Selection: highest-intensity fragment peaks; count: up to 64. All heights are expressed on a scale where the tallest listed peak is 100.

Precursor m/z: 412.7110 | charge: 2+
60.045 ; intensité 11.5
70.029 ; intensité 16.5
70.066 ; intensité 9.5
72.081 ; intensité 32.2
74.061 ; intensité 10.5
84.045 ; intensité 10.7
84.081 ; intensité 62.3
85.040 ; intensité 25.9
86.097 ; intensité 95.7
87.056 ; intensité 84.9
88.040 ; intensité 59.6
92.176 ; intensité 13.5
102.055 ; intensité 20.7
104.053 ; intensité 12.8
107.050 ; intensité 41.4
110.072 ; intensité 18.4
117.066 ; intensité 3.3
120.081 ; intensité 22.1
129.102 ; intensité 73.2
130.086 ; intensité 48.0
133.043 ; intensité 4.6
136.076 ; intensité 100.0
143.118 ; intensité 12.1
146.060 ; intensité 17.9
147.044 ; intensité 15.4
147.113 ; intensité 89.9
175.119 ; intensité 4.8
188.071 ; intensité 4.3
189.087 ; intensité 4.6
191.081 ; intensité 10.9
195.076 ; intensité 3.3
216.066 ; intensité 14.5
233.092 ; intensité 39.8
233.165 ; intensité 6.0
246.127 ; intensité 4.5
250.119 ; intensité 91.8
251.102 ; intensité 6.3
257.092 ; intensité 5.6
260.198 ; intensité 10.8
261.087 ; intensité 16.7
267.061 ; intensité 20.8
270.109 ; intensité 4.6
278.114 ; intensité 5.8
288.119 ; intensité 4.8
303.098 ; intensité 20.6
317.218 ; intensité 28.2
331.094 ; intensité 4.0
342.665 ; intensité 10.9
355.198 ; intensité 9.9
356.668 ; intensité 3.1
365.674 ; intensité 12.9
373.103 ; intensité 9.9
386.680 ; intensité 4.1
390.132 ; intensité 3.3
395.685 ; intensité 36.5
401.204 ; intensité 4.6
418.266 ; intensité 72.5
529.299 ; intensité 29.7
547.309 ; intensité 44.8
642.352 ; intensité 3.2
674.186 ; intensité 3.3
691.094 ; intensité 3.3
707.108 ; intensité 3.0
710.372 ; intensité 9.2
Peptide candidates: {"NYETGIK": "99%"}
Chemical formula: C36H57N9O13
Explained intensity: 62%
Bonds covered: 6 of 6
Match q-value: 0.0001
Source protein: TonB-dependent iron-siderophore receptor (VSAL_I0137, B6EP95)
Residues: 524-530
Species: Aliivibrio salmonicida
Order not shown by the fragments: none
Fragment annotation:
147.113: y1
260.198: y2
317.218: y3
418.266: y4
547.309: y5
710.372: y6
278.114: b2
129.102: y1-H2O
130.086: y1-NH3
529.299: y5-H2O
261.087: b2-NH3
390.132: b3-NH3
87.056: a1
250.119: a2
270.109: int. ETG-H2O
288.119: int. ETG
401.204: int. ETGI
74.061: immonium T
84.045: immonium E-H2O
84.081: immonium K-NH3
86.097: immonium L/I
102.055: immonium E
136.076: immonium Y

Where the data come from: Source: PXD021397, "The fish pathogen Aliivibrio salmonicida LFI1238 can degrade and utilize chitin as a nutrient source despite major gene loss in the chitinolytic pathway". Source organism: Aliivibrio salmonicida LFI1238. Sample conditions: strain: LFI1238; medium: minimal medium with 1% beta-chitin as sole carbon source; time: mid-exponential phase. Proteins were digested with trypsin. Peptides were fragmented with HCD and the spectra were recorded on Q Exactive.